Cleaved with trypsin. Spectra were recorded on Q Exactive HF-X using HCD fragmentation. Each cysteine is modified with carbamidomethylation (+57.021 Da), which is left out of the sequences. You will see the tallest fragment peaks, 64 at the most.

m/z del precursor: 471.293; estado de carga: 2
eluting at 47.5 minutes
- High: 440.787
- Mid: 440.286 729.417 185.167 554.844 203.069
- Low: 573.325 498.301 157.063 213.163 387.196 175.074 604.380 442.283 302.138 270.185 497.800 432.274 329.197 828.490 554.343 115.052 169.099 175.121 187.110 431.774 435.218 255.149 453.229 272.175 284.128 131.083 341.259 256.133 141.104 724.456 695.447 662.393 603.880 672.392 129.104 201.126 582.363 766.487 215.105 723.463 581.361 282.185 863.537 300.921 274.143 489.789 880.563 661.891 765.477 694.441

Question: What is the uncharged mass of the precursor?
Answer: The m/z less the proton mass (1.00728), all multiplied by 2, is 940.571 Da.

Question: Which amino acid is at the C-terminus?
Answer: Arginine, i.e. R.

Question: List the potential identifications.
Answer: IVGVMGIPR
Est. probability: 0.99

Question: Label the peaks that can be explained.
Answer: 175.121 (y1), 185.167 (a2), 213.163 (b2), 255.149 (y2-NH3), 270.185 (b3), 272.175 (y2), 442.283 (y4), 573.325 (y5), 672.392 (y6), 729.417 (y7), 828.490 (y8)